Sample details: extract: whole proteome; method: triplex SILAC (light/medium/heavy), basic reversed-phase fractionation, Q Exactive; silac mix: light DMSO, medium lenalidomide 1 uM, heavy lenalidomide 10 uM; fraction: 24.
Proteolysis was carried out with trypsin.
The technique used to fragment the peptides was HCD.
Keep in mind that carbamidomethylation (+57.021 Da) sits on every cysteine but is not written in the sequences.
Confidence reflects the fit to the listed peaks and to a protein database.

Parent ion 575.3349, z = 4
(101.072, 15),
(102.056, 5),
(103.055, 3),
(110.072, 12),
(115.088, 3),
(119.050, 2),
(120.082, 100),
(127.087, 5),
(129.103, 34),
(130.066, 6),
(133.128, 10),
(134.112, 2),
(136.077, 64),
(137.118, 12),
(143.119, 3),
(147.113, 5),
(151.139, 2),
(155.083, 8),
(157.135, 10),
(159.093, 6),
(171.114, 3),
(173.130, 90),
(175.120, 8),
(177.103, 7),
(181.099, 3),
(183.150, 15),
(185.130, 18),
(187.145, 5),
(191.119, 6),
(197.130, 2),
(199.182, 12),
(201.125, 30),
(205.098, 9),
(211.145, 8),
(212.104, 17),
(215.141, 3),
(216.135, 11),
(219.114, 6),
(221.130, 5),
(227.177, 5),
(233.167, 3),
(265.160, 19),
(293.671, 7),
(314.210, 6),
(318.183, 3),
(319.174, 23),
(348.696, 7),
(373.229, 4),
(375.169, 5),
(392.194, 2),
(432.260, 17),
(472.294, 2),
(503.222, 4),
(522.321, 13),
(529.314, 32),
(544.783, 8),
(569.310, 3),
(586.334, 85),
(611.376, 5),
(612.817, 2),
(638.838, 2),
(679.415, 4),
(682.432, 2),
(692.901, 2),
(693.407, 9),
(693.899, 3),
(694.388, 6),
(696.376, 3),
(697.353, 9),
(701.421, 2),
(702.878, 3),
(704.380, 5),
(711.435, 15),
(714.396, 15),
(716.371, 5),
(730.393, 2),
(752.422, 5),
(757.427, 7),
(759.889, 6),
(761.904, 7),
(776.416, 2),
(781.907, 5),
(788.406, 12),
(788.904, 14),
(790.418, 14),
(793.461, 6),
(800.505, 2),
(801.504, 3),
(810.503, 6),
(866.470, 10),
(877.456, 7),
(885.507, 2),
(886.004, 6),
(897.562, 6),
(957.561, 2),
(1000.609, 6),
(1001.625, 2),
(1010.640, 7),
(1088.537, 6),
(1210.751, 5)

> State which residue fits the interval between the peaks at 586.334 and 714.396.
That is a gap of 128.062, so it matches glutamine (Q) (residue mass 128.059).

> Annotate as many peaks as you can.
Q immonium 101.07, F immonium 120.08, GP-CO internal 127.09, Y immonium 136.08, LG-CO internal 143.12, GP internal 155.08, LG internal 171.11, a2 173.13, y1 175.12, PI-CO internal 183.15, VP internal 197.13, IL-CO internal 199.18, b2 201.13, PI internal 211.15, PN internal 212.10, SK internal 216.14, IL internal 227.18, y5++ 265.16, y6++ 293.67, b3 314.21, y3 319.17, y7-H2O++ 348.70, PNY internal 375.17, y4 432.26, PFKV internal 472.29, y5 529.31, y10++ 544.78, y6-NH3 569.31, y6 586.33, PFKVPI internal 682.43, y7-H2O 696.38, b13++ 711.44, y7 714.40, y8 877.46, b16++ 885.51, b11 1210.75

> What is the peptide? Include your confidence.
SILSKPFKVPIPNYQGPLGSR
Confidence: very high

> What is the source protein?
DNA repair and recombination protein RAD54-like (RAD54L, Q92698), residues 76 to 96.